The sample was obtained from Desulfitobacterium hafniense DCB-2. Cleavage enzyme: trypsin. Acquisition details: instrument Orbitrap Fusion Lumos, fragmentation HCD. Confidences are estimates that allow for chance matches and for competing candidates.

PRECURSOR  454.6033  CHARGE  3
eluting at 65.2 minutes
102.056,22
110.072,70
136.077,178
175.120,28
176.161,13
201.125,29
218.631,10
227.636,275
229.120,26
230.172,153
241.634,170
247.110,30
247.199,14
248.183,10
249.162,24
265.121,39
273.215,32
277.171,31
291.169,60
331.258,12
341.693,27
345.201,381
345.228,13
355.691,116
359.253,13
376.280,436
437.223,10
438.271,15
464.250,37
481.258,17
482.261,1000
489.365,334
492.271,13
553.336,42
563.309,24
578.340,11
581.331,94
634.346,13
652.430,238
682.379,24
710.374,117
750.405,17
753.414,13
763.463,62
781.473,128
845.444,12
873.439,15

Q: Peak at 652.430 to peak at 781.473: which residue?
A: The spacing comes out at 129.043. That corresponds to glutamate (E), residue mass 129.043.

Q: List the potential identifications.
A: (tmt)-DHVEYLK(tmt)
Confidence: almost certain, 99%
Alternative assignments: n/a

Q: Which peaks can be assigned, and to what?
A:
376.280 → y1
489.365 → y2
652.430 → y3
781.473 → y4
345.201 → b1
482.261 → b2
241.634 → b2 2+
581.331 → b3
291.169 → b3 2+
710.374 → b4
355.691 → b4 2+
873.439 → b5
437.223 → b5 2+
359.253 → y1-NH3
763.463 → y4-H2O
464.250 → b2-H2O
553.336 → a3
682.379 → a4
845.444 → a5
201.125 → VE-CO internal
229.120 → VE internal
102.056 → immonium E
110.072 → immonium H
136.077 → immonium Y
230.172 → intact tag

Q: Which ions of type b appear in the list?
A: b1, b2, b3, b4 and b5.